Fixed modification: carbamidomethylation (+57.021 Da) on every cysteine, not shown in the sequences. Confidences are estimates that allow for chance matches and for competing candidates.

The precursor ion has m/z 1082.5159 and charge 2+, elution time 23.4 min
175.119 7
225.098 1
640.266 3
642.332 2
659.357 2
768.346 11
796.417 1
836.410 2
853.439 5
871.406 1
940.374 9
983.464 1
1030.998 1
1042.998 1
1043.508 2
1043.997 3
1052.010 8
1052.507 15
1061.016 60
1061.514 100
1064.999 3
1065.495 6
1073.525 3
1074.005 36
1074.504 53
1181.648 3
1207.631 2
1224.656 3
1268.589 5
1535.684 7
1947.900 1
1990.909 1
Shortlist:
  HSASQEGQDTIR[Deamidated]GHPGSSRR (tentative)
Precursor neutral mass: 2163.017 Da
Peaks accounted for: p-NH3 2+ isotope = 1074.504, p-NH3 2+ = 1074.005, b9 = 940.374, y1 = 175.119, y8 = 853.439, b6 = 640.266, y11 = 1224.656, y8-NH3 = 836.410, y6 = 659.357, y6-NH3 = 642.332, y11-NH3 = 1207.631, b2 = 225.098, y7 = 796.417

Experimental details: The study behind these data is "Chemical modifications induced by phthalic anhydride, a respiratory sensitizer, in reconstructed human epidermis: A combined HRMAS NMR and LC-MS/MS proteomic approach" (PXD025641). Origin (species): Homo sapiens. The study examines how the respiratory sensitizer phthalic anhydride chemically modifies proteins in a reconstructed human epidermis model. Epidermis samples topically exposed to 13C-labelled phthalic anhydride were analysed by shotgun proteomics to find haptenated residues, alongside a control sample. Peptides were produced with trypsin as the protease. Instrument | Q Exactive HF.